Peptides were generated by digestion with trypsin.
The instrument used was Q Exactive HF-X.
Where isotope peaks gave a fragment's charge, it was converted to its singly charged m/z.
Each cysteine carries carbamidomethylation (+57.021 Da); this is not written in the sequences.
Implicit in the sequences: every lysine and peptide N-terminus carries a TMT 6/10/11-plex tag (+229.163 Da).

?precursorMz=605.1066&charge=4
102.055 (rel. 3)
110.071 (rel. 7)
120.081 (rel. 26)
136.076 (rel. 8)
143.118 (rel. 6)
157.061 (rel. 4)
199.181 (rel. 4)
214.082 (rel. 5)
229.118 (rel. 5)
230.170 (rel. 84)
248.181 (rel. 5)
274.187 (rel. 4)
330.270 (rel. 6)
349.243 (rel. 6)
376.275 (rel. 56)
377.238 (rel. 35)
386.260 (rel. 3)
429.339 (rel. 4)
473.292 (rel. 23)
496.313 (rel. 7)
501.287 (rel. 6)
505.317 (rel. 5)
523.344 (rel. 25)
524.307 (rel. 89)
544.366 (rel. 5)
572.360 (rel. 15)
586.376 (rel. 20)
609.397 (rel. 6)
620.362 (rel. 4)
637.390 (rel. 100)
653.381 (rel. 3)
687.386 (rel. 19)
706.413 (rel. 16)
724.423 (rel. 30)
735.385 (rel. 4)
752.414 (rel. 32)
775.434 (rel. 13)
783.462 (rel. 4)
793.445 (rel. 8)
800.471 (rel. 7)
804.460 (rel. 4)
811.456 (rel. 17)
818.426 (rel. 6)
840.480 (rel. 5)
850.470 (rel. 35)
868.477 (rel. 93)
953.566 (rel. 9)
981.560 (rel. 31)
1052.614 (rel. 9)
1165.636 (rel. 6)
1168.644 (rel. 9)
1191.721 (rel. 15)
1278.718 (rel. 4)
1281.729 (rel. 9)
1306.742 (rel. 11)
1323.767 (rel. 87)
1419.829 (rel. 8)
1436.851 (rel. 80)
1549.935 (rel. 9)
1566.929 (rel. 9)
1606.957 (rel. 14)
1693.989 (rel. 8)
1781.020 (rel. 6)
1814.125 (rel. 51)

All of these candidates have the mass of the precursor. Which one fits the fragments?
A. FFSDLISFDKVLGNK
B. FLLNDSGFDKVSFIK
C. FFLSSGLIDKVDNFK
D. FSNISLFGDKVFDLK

Select C (FFLSSGLIDKVDNFK).

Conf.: very high
Marked peaks:
b3+: 637.390
b6+: 868.477
b2+: 524.307
y7+: 1323.767
whole tag: 230.170
y8+: 1436.851
y1+: 376.275
b1+: 377.238
b6-H2O+: 850.470
y4+: 752.414
b7+: 981.560
b4+: 724.423
immonium F: 120.081
y2+: 523.344
internal DK: 473.292
internal IDK: 586.376
internal DKVD: 687.386
b5+: 811.456
b4-H2O+: 706.413
internal DKV: 572.360
y6-NH3+: 1191.721
y10+: 1606.957
y7-NH3+: 1306.742
a7+: 953.566
b10+: 1566.929
y9+: 1549.935
y8-NH3+: 1419.829
b5-H2O+: 793.445
y11+: 1693.989
a2+: 496.313
a3+: 609.397
b12+: 1781.020
a1+: 349.243
a6+: 840.480
internal ID: 229.118
y3-NH3+: 620.362
a5+: 783.462
y4-NH3+: 735.385
y7-H2O++: 653.381